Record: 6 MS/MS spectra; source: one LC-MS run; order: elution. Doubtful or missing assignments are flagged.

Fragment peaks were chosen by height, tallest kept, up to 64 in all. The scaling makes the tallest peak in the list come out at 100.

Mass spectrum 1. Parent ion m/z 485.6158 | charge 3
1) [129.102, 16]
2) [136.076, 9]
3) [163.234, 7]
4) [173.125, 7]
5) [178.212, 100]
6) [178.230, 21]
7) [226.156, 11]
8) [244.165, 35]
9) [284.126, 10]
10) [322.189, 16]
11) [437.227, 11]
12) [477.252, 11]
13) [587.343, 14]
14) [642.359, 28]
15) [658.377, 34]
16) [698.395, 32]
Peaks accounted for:
mz,ion
244.165,y2 +PK
587.343,y5 +TEL
658.377,y6 +A
698.395,b5
129.102,y1-H2O
226.156,y2-H2O
Candidates, best first:
  RVK(+114.04)AEVATELPK, 90%
Modifications: a diglycine remnant of ubiquitin on K3; Explained intensity: 39%; From protein: Chromodomain-helicase-DNA-binding protein 1-like (CHD1L, Q86WJ1)

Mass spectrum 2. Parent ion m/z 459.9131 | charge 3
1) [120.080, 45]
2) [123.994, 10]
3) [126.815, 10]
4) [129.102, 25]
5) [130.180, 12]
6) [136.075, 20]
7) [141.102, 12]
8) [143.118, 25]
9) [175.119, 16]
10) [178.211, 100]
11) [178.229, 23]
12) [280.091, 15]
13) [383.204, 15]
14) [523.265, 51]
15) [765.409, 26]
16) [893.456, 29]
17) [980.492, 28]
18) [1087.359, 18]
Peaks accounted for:
mz,ion
175.119,y1 +R
523.265,y4 +ANY
765.409,y5 +K(+114.04)
383.204,y5++
893.456,y7 +GA
980.492,y8 +S
136.075,Imm-Y
Candidates, best first:
  GGLGLSGAK(+114.04)ANYR, 90%
Modifications: a diglycine remnant of ubiquitin on K9; Explained intensity: 39%; From protein: Cytochrome b-c1 complex subunit 2, mitochondrial (UQCRC2, P22695)

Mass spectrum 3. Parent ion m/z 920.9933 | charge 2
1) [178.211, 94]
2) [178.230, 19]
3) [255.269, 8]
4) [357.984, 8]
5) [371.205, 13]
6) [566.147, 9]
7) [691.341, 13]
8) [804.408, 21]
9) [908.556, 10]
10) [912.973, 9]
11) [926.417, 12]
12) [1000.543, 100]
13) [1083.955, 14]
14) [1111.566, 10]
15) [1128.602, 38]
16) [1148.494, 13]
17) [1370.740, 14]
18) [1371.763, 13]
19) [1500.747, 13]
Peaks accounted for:
mz,ion
691.341,y6
1000.543,y9 +PVL
1128.602,y10 +Q
1370.740,y11 +K(+114.04)
1111.566,y10-NH3
371.205,internal K(+114.04)Q
Candidates, best first:
  EVLEK(+114.04)QPVLSQTEAR, 90%
Modifications: a diglycine remnant of ubiquitin on K5; Explained intensity: 44%; From protein: Proteasome subunit beta type-4 (PSMB4, P28070)

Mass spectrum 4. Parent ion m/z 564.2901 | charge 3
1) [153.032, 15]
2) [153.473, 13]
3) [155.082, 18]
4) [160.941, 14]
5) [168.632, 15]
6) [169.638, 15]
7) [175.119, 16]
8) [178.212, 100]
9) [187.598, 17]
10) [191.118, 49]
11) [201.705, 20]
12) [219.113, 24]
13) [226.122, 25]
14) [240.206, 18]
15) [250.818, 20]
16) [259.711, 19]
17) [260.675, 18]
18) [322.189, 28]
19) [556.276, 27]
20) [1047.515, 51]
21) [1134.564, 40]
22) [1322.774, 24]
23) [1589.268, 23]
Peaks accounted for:
mz,ion
175.119,y1 +R
322.189,y2 +F
1047.515,y8
1134.564,y9 +S
219.113,b2 +AF
191.118,a2
Candidates, best first:
  AFAGPLSPAK(+114.04)AEDFR, 90%
Modifications: a diglycine remnant of ubiquitin on K10; Explained intensity: 34%; From protein: Ankyrin repeat and LEM domain-containing protein 2 (ANKLE2, Q86XL3)

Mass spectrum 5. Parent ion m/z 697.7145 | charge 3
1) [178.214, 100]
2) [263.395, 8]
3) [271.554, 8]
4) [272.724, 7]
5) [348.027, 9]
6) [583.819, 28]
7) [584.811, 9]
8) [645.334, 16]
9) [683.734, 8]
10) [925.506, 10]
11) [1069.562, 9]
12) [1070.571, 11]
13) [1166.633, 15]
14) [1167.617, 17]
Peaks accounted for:
mz,ion
645.334,y5
1069.562,y9
1166.633,y10 +P
583.819,y10++
925.506,b7
1070.571,y9 13C
Candidates, best first:
  VQDVK(+114.04)LQPPEVVPMELR, 60%
  another sequence or form, 40%

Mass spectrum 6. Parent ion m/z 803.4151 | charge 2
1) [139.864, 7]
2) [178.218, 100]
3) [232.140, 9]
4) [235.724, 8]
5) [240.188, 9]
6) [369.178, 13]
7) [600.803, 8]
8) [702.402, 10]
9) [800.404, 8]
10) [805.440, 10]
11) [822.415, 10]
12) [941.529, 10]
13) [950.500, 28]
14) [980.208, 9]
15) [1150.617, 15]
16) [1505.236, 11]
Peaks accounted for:
mz,ion
232.140,y2 +GR
702.402,y5 +K(+114.04)DL
950.500,y7 +FT
1150.617,y9 +SI
369.178,b4
Candidates, best first:
  (-17.03)-QGLSSSIFTK(+114.04)DLGR, 90%
Modifications: cyclisation to pyroglutamate on the N-terminus and a diglycine remnant of ubiquitin on K10; Explained intensity: 28%; From protein: Alpha-aminoadipic semialdehyde dehydrogenase (ALDH7A1, P49419)

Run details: Material from Homo sapiens was analysed. Sample conditions: strain: HEK293T; material: cells; genotype: mysterin RING finger and RZ finger mutant (H4014N/H4509A) overexpression; extract: K-ε-GG ubiquitin remnant peptide enrichment. Digestion enzyme: trypsin. Acquisition: HCD on Orbitrap Fusion Lumos.